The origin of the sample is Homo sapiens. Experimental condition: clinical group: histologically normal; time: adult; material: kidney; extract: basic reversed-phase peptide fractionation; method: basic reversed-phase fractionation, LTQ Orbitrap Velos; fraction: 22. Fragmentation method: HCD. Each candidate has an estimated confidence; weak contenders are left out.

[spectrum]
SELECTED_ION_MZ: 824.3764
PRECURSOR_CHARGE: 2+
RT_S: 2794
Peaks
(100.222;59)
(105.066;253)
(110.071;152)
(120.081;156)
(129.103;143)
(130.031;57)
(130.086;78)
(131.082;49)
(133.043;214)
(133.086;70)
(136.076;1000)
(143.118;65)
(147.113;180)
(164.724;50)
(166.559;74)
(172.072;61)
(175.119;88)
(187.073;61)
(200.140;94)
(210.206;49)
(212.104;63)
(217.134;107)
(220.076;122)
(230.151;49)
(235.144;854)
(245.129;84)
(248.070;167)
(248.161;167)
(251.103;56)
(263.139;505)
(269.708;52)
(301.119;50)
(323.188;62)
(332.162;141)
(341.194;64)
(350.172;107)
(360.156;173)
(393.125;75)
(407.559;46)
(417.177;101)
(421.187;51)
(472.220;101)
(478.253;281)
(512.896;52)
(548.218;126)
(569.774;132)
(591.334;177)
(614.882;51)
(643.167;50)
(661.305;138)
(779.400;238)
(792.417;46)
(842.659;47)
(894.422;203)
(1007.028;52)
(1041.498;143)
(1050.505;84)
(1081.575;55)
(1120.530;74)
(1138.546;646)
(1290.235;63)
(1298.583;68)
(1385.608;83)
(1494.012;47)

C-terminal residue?
K, lysine.

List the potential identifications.
VYSC[+57.0215]PFDGMITETK (firm, 99%)

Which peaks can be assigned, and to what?
120.08 -> Imm-F | 129.10 -> y1-18 | 130.09 -> y1-17 | 133.04 -> Imm-C(cam) | 136.08 -> Imm-Y | 147.11 -> y1 | 220.08 -> internal SC[+57.0215]-28 | 230.15 -> y2-18 | 235.14 -> a2 | 245.13 -> b2-18 | 248.07 -> internal SC[+57.0215] | 248.16 -> y2 | 251.10 -> internal YS | 263.14 -> b2 | 332.16 -> b3-18 | 350.17 -> b3 | 360.16 -> internal PFD | 417.18 -> internal PFDG | 478.25 -> y4 | 548.22 -> internal PFDGM | 569.77 -> y10(2+) | 591.33 -> y5 | 661.31 -> internal PFDGMI | 779.40 -> y7 | 894.42 -> y8 | 1041.50 -> y9 | 1120.53 -> y10-18 | 1138.55 -> y10 | 1298.58 -> y11 | 1385.61 -> y12